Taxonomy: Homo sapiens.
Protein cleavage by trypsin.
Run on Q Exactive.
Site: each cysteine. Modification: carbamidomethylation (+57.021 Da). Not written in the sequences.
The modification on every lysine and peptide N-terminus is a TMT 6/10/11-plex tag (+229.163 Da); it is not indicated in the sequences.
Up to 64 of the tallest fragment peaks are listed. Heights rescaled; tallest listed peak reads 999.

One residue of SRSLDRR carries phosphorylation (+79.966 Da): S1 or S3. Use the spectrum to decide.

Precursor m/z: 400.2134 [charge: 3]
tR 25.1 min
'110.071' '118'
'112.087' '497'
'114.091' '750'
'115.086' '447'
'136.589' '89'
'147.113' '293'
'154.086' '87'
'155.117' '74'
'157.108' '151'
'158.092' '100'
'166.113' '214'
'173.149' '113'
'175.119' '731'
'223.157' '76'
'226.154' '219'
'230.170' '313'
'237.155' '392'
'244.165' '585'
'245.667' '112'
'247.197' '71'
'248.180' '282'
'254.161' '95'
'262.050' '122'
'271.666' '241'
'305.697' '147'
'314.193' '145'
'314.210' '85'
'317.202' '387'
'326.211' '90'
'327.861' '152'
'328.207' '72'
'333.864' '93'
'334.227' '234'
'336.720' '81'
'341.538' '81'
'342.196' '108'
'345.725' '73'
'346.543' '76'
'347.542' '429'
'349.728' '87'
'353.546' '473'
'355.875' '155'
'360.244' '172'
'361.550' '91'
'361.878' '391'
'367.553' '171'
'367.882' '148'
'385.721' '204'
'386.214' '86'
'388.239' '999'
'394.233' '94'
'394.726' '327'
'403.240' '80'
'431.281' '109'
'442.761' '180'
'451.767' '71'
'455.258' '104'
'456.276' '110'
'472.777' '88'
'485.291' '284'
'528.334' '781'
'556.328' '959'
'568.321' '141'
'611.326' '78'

ion(s): b2^2 at 237.155 and b1 at 317.202 | fits: S3 | does not fit: S1. Position of the modification: S3. Written out: SRS[+79.9663]LDRR.

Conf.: 0.99
What each peak is: 112.087 -> Imm-R-NH3, 157.108 -> y1-H2O, 158.092 -> y1-NH3, 166.113 -> y2^2, 175.119 -> y1, 230.170 -> intact tag, 237.155 -> b2^2, 271.666 -> b3-H3PO4^2, 314.193 -> y2-NH3, 317.202 -> b1, 328.207 -> b4-H3PO4^2, 367.553 -> p-H3PO4^3, 385.721 -> b5-H3PO4^2, 456.276 -> b2-NH3